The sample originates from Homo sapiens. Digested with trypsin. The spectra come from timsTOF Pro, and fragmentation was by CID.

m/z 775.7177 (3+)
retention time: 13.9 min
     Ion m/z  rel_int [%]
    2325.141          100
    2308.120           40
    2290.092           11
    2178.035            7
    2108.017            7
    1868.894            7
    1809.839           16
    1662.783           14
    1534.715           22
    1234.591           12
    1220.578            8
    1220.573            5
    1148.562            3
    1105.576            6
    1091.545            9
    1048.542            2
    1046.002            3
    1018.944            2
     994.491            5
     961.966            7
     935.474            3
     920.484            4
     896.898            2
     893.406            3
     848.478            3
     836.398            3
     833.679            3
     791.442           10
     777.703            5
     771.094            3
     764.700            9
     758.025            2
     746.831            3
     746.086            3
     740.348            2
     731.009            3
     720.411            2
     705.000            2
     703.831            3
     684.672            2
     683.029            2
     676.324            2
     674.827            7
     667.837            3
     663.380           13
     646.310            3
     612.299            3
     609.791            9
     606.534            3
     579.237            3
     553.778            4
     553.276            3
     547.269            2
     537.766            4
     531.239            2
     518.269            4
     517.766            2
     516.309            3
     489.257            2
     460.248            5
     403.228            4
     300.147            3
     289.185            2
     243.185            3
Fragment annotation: no assignments
Leading candidate: no reliable match
Precursor neutral mass: 2324.131 Da